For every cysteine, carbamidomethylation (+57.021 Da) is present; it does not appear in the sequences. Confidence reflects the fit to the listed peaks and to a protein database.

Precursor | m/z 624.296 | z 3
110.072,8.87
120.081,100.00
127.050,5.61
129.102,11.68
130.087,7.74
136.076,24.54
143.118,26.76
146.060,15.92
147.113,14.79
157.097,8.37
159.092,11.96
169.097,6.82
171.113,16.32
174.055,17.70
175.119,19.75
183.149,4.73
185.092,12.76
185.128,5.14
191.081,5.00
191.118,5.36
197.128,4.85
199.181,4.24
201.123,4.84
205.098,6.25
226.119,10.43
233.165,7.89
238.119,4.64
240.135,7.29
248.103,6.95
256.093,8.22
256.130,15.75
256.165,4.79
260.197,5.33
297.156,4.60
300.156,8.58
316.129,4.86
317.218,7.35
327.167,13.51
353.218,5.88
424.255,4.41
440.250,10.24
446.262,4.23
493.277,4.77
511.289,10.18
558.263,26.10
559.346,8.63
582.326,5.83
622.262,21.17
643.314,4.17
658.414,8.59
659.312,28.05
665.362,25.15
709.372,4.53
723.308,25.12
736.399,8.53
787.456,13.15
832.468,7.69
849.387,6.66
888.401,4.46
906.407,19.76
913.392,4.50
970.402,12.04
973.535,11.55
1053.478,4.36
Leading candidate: SPAALAATAFGW(+3.99)TGNM(+15.99)ER, 90%
PTMs: oxidation to kynurenine on W12 and oxidation on M16
Monoisotopic mass: 1869.8679 Da
Matched intensity: 60%
Bond coverage: 11 of 17
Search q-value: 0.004
Neutral mass: 1869.866 Da
Annotation: y1 = 175.119, y5 = 622.262, y6 = 723.308, y7 = 913.392, y8 = 970.402, b2 = 185.092, b3 = 256.130, b4 = 327.167, b5 = 440.250, b6 = 511.289, b7 = 582.326, y5-CH4SO = 558.263, y6-CH4SO = 659.312, y7-CH4SO = 849.387, y8-CH4SO = 906.407, y9-CH4SO = 1053.478, b3-H2O = 238.119, b6-H2O = 493.277, b8-H2O = 665.362, b9-H2O = 736.399, a2 = 157.097, internal PA = 169.097, internal AL = 185.128, internal FG = 205.098, internal PAA = 240.135, internal GW(+3.99) = 248.103, internal AAL = 256.165, internal PAAL = 353.218, internal PAALA = 424.255, imm(F) = 120.081, imm(W) = 159.092

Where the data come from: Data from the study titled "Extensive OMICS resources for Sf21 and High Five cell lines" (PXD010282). The study covers Spodoptera frugiperda and Trichoplusia ni. Sample details: strain: Sf21; material: cells; extract: tryptic peptides, high pH reversed-phase prefractionated; method: MaxQuant Andromeda peak list, HCD FTMS. The digest was prepared with trypsin. Fragment m/z values are singly charged equivalents where a charge could be assigned, and as recorded otherwise.